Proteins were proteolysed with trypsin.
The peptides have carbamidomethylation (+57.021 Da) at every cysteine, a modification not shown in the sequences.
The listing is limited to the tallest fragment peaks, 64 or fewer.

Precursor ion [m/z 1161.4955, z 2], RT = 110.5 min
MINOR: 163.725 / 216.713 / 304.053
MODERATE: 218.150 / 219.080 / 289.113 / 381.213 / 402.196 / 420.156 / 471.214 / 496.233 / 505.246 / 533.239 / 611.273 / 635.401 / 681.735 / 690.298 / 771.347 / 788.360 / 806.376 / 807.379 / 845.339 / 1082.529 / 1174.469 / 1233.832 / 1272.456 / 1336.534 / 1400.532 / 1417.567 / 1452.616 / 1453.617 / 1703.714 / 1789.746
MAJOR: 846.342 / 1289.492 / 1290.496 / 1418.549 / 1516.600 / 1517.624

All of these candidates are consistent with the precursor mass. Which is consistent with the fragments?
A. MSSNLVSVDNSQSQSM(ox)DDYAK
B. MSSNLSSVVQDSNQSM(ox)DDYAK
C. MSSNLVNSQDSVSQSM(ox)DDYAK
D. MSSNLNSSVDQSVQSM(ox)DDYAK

It is B, MSSNLSSVVQDSNQSM(ox)DDYAK.

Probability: 99%
Fragment annotation: {"y2": 218.150, "y3": 381.213, "y4": 496.233, "y5": 611.273, "y7": 845.339, "y10": 1174.469, "y11": 1289.492, "y12": 1417.567, "y13": 1516.600, "y16": 1789.746, "b2": 219.080, "b4": 420.156, "b5": 533.239, "b8": 806.376, "y11-NH3": 1272.456, "y12-NH3": 1400.532, "y13-CH4SO": 1452.616, "b8-H2O": 788.360, "a5": 505.246, "int SSN": 289.113, "int SSNL": 402.196, "y11 13C": 1290.496, "y13-CH4SO 13C": 1453.617}